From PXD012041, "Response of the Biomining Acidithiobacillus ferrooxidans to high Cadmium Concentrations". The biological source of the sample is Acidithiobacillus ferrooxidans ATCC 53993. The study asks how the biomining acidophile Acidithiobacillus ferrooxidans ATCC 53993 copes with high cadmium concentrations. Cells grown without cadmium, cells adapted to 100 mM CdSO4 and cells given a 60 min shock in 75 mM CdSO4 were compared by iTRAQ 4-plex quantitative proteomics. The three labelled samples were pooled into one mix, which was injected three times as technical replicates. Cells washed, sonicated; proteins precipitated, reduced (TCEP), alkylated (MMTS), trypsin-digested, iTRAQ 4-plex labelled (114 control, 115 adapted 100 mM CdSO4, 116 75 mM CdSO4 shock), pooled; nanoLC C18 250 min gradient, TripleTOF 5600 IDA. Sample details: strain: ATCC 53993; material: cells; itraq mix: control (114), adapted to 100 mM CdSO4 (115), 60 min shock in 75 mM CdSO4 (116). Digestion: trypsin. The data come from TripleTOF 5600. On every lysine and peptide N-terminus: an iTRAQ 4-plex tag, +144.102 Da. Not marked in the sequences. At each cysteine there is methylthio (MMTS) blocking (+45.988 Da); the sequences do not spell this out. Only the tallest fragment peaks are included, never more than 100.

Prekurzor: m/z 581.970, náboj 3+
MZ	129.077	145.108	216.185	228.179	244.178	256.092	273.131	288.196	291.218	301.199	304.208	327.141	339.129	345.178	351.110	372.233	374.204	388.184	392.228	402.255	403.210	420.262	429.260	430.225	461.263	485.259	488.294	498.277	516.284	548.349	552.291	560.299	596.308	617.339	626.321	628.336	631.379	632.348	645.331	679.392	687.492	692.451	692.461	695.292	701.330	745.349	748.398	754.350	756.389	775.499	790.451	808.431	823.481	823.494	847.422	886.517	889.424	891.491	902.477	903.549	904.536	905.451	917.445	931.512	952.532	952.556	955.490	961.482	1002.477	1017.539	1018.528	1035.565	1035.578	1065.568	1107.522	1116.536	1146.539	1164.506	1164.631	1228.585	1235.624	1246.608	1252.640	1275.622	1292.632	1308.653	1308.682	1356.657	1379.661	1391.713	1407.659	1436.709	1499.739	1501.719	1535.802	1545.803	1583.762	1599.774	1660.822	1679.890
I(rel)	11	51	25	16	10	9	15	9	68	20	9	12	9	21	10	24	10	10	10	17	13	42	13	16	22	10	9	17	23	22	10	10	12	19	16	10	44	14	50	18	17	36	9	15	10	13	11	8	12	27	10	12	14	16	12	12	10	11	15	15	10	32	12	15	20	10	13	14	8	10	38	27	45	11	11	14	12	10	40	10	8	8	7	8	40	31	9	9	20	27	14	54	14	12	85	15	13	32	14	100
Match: VGAGSEM[+15.9949]EMKEK (prob. 0.99)
Mods: oxidation on M7; Explained intensity: 25%; Bond coverage: 11 of 11; From protein: Chaperonin GroEL (groEL, B5EN19); Residues: 381-392; Protein's organism: Acidithiobacillus ferrooxidans; Residues the ladder does not order: none
Peak labels: 291.218 y1, 420.262 y2, 692.451 y3, 823.494 y4, 952.532 y5, 244.178 b1, 301.199 b2, 372.233 b3, 429.260 b4, 516.284 b5, 645.331 b6, 1035.578 y6-CH4SO, 498.277 b5-H2O, 216.185 a1, 488.294 a5, 617.339 a6, 145.108 whole tag